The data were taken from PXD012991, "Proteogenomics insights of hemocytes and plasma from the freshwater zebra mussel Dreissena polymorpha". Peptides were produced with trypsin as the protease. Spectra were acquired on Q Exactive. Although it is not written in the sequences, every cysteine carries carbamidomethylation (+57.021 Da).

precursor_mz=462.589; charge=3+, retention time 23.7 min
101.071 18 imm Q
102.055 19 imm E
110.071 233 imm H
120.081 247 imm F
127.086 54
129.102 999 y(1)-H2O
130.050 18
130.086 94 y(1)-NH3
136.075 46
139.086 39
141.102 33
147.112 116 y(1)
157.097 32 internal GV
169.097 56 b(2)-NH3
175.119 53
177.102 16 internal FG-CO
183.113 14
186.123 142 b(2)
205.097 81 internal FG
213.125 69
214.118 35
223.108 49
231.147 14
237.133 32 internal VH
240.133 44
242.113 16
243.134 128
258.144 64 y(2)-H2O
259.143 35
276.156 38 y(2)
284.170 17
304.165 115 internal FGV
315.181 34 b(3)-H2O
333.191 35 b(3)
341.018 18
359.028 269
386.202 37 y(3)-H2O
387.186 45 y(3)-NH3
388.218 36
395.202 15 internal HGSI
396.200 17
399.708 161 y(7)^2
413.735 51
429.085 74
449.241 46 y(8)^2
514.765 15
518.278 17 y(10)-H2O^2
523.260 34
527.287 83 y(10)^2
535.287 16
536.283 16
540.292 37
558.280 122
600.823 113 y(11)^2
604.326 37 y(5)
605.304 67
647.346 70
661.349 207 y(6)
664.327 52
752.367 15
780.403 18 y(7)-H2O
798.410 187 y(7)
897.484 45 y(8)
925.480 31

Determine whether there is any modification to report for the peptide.
No modification to report.

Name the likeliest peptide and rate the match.
- GKFGVVHGSIQEK | almost certain

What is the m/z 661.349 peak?
m/z 661.349 is labelled y(6), which refers to the last 6 residues (GSIQEK), charge 1+.

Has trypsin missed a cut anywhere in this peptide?
It contains 1, located after K2.

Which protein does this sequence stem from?
Coactosin-like protein (DPMN_149713, A0A9D4J1C8), residues 98 to 110.